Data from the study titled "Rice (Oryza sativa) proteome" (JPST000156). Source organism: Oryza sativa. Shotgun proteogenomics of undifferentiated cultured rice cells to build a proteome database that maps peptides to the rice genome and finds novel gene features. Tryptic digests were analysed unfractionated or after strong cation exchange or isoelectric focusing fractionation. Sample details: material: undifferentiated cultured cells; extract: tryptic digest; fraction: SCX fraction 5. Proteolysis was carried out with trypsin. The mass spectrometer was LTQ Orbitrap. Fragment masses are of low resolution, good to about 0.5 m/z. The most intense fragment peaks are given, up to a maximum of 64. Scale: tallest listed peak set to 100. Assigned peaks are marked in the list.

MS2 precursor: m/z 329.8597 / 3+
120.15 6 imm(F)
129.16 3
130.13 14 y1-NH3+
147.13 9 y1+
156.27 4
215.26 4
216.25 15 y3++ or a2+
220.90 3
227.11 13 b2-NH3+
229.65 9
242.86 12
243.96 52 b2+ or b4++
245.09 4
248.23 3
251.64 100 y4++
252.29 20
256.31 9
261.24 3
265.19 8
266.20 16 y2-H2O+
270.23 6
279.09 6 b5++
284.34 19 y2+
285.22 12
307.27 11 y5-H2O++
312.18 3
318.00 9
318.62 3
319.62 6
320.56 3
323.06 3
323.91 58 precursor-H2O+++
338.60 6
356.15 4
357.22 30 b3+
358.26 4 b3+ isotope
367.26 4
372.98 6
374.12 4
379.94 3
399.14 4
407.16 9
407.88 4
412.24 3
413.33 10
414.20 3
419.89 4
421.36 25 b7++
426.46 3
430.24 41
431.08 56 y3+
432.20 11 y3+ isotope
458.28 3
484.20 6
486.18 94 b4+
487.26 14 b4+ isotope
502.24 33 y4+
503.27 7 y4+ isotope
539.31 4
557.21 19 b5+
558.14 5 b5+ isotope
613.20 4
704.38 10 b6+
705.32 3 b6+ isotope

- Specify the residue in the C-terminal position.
  Lysine, i.e. K.

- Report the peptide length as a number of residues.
  8 residues in total.

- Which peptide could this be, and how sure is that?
  SRLEAFHK 99%

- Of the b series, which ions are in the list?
  b3, b4, b5, b6 and b7.

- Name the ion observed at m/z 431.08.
  The annotation at m/z 431.08 is y3+, which stands for the last 3 residues (FHK), charge 1+.

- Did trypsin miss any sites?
  1 (after R2).